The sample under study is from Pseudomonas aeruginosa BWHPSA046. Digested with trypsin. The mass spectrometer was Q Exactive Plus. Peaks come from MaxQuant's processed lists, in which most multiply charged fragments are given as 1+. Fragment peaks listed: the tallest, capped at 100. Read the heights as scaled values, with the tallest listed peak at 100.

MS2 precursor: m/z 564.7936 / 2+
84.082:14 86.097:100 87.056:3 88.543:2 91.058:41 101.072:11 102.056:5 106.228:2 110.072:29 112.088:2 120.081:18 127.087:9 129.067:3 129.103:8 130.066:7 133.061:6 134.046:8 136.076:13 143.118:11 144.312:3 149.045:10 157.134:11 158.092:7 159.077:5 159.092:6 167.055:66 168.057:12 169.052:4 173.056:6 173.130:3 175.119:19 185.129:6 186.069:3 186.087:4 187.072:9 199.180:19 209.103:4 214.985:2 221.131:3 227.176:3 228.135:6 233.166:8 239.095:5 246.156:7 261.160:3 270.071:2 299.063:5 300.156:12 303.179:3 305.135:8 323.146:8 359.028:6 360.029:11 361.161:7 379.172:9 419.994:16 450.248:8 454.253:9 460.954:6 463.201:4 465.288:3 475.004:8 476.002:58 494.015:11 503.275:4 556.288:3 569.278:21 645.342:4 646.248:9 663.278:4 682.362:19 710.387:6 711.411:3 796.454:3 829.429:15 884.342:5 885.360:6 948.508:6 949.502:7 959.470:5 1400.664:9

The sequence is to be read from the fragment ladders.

Precursor neutral mass is 1127.573 Da (m/z 564.7936, charge state 2+).

For the y series, read from the C-terminus and start from water plus a proton (19.018):
y1 175.119: +156.101 = R
y2 246.156: +71.037 = A
y4 454.253: +208.097 = possibly A + H (order not shown)
y5 569.278: +115.025 = D
y6 682.362: +113.084 = L/I
y7 829.429: +147.067 = F
MH+ exceeds the last y ion by 299.15, corresponding to possibly L/I + W (order not shown)

The b-ion series, read from the N-terminus, with a start of 1.007 (one proton):
b? 187.072: +186.065 = possibly W, or A + D, or E + G (order not shown)
b? 300.156: +113.084 = L/I

From these steps alone: [gap 186.065]LFLD[gap 208.097]AR. I and L are not distinguished.

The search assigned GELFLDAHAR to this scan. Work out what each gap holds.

186.065: GE, 186.064 by calculation
208.097: AH, 208.096 by calculation
Peptide mass: 1127.572 Da (calculated).

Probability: 99%
Peaks accounted for:
ion	m/z
Imm-L/I	86.10
Imm-E	102.06
Imm-H	110.07
Imm-R-NH3	112.09
Imm-F	120.08
y1-NH3	158.09
a2	159.08
y1	175.12
b2	187.07
y2	246.16
b3	300.16
y4	454.25
y5	569.28
y6	682.36
y7	829.43